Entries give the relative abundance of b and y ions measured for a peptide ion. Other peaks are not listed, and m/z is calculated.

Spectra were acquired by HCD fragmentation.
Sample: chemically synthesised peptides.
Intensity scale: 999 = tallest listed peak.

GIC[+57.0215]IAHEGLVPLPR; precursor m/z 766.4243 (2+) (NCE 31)
	m/z:331.143 rel:999 ion:b3
	m/z:482.309 rel:781 ion:y4
	m/z:751.482 rel:679 ion:y7
	m/z:880.525 rel:495 ion:y8
	m/z:1017.584 rel:485 ion:y9
	m/z:1088.621 rel:377 ion:y10
	m/z:272.172 rel:235 ion:y2
	m/z:581.377 rel:227 ion:y5
	m/z:509.296 rel:208 ion:y9^2
	m/z:781.366 rel:200 ion:b7
	m/z:951.472 rel:133 ion:b9
	m/z:652.324 rel:130 ion:b6
	m/z:444.228 rel:115 ion:b4
	m/z:515.265 rel:105 ion:b5
	m/z:171.113 rel:103 ion:b2
	m/z:175.119 rel:101 ion:y1
	m/z:1050.540 rel:97 ion:b10
	m/z:681.372 rel:92 ion:y12^2
	m/z:694.461 rel:80 ion:y6
	m/z:838.388 rel:73 ion:b8
	m/z:1201.705 rel:61 ion:y11
	m/z:544.814 rel:34 ion:y10^2
	m/z:385.256 rel:31 ion:y3

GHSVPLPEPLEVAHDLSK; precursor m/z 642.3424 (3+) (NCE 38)
	m/z:147.113 rel:999 ion:y1
	m/z:195.088 rel:782 ion:b2
	m/z:591.325 rel:568 ion:b6
	m/z:282.120 rel:564 ion:b3
	m/z:599.315 rel:483 ion:y5
	m/z:381.188 rel:475 ion:b4
	m/z:670.352 rel:405 ion:y6
	m/z:1108.600 rel:330 ion:y10
	m/z:898.463 rel:266 ion:y8
	m/z:478.241 rel:260 ion:b5
	m/z:554.803 rel:250 ion:y10^2
	m/z:234.145 rel:248 ion:y2
	m/z:769.420 rel:219 ion:y7
	m/z:817.420 rel:219 ion:b8
	m/z:462.256 rel:200 ion:y4
	m/z:300.161 rel:167 ion:y5^2
	m/z:347.229 rel:138 ion:y3

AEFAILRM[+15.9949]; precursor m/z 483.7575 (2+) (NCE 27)
	m/z:201.087 rel:999 ion:b2
	m/z:548.323 rel:702 ion:y4
	m/z:766.428 rel:696 ion:y6
	m/z:619.360 rel:631 ion:y5
	m/z:435.238 rel:619 ion:y3
	m/z:348.155 rel:354 ion:b3
	m/z:383.718 rel:336 ion:y6^2
	m/z:419.193 rel:201 ion:b4
	m/z:322.154 rel:185 ion:y2
	m/z:166.053 rel:79 ion:y1
	m/z:274.665 rel:52 ion:y4^2
	m/z:801.462 rel:39 ion:b7
	m/z:532.277 rel:35 ion:b5
	m/z:310.183 rel:17 ion:y5^2
	m/z:895.471 rel:14 ion:y7
	m/z:448.239 rel:10 ion:y7^2
	m/z:645.361 rel:4 ion:b6
	m/z:401.235 rel:3 ion:b7^2